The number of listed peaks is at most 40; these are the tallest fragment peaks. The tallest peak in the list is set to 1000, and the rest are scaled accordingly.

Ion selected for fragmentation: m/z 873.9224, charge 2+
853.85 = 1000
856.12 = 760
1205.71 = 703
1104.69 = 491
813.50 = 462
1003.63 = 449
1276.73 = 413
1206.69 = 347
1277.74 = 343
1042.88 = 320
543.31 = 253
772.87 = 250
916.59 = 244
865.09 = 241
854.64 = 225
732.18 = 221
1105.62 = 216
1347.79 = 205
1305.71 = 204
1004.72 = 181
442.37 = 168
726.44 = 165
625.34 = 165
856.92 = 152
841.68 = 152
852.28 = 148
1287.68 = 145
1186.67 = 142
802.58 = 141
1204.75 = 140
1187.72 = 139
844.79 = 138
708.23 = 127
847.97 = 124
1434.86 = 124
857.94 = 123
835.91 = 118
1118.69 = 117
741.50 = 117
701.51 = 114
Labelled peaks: y4 (442.37) | y5 (543.31) | y7 (701.51) | y8 (802.58) | y9 (916.59) | y10 (1003.63) | y11 (1104.69) | y12 (1205.71) | y13 (1276.73) | y14 (1347.79) | y15 (1434.86) | b14 (1204.75) | b15 (1305.71) | b8-H2O (625.34) | b9-H2O (726.44) | b10-H2O (813.50) | b14-H2O (1186.67) | b15-H2O (1287.68) | precursor-H2O^2 (865.09) | y10+i (1004.72) | y11+i (1105.62) | y12+i (1206.69) | y13+i (1277.74)
Sequence: GPSASAATTSNTSATPTPK
Conf.: high
Lower-ranked matches: n/a
Modified residues: none | Elemental formula: C71H119N21O30 | Calculated mass: 1745.8432 Da | Precursor error: -7.4 ppm | Bonds covered: 11 of 18 | Organism: Chlamydomonas reinhardtii | Observed mass: 1745.830 Da

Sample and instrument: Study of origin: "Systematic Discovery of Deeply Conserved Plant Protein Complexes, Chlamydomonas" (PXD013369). The material is from Chlamydomonas reinhardtii. Sample details: run type: fraction series; strain: UTEX 2337 (cell wall-less); material: whole cells; extract: nuclear extract (CelLytic PN kit); method: size exclusion fractionation (BioSep-SEC-s4000), Orbitrap Fusion; fraction: 34. Cleaved with trypsin. Expect fragment mass errors of up to 0.5 m/z.